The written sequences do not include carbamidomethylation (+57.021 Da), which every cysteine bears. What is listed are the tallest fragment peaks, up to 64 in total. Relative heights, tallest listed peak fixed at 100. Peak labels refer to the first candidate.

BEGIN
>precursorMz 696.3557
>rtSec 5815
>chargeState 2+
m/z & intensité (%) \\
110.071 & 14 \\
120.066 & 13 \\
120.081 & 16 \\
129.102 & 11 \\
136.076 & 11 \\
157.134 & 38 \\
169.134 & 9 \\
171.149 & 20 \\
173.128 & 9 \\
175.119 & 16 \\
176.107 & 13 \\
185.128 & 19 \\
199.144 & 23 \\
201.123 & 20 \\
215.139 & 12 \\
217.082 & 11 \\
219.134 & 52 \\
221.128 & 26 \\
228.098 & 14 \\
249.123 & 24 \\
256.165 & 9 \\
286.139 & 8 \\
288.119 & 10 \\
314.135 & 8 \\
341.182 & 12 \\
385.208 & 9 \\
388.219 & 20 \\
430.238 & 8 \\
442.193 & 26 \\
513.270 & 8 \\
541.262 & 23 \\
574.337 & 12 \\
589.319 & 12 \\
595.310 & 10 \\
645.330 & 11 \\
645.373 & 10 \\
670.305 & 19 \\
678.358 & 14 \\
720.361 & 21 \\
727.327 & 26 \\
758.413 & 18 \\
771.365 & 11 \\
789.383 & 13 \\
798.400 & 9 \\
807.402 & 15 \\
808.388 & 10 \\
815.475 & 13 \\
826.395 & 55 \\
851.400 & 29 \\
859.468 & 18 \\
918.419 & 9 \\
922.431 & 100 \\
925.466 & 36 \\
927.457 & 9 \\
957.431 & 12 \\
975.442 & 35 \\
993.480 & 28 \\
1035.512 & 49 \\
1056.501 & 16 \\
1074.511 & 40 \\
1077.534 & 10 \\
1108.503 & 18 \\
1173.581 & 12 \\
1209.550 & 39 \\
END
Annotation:
y1 +T 120.066
y2 +V 219.134
b2 +FT 249.123
b7 789.383
b8 +E 918.419
b9 +G 975.442
b10 +V 1074.511
b11 +V 1173.581
y2-H2O 201.123
b7-H2O 771.365
b9-H2O 957.431
b10-H2O 1056.501
a2 221.128
GVV internal 256.165
TPS internal 286.139
PSE internal 314.135
VEGV internal 385.208
PSEQ internal 442.193
PSEQV internal 541.262
PSEQVE internal 670.305
Imm-F 120.081
Peptide candidates:
1. FTPSEQVEGVVVT, probability 0.99
Molecular formula: C62H98N14O22
Error: -0.8 ppm
Intensity explained: 32%
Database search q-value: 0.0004
From protein: Cartilage intermediate layer protein 2 (CILP2, Q8IUL8)
Protein's organism: Homo sapiens
Neutral mass: 1390.697 Da
Peptide ends: one end was not made by the enzyme

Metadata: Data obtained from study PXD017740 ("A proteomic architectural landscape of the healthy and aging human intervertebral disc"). The sample comes from Homo sapiens. Experimental condition: material: intervertebral disc; extract: 4M guanidine hydrochloride extract, tryptic peptides; fraction: high pH reversed-phase fraction 2. The protease here was trypsin. MS/MS on Orbitrap Fusion Lumos, fragmentation by HCD.